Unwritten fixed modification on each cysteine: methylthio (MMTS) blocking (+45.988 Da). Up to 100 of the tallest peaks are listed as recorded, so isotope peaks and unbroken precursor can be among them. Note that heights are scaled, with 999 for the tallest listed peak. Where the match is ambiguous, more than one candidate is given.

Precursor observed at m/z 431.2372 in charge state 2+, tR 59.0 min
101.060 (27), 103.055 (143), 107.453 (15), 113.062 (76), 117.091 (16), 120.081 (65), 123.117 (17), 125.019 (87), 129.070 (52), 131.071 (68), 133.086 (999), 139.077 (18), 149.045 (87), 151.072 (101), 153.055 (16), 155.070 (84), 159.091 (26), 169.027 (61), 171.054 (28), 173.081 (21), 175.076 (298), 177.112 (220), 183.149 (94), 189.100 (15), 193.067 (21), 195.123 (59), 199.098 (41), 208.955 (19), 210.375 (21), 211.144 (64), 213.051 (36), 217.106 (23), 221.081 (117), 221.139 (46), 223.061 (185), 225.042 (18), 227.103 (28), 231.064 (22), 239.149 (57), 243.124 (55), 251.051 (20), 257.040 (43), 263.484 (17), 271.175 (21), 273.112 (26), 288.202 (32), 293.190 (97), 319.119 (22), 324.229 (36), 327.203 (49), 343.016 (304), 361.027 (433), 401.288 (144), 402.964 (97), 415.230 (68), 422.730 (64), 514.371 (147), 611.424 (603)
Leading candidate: TCPLLLR - 0.95
Modified residues: only the fixed ones
Formula: C37H68N10O9S2
Calculated monoisotopic mass: 860.4612 Da
Matched intensity: 18%
Bonds covered: 4 of 6
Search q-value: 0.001
Stretches of unproven order: T1-C2, L6-R7
What each peak is: 288.202: y2, 401.288: y3, 514.371: y4, 611.424: y5, 251.051: b2, 271.175: y2-NH3, 324.229: internal PLL

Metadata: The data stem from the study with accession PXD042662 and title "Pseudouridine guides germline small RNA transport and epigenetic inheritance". The sample analysed here came from Arabidopsis thaliana. Sample conditions: extract: anti-GFP immunoprecipitation. Cleavage enzyme: trypsin. Run on Orbitrap Exploris 480.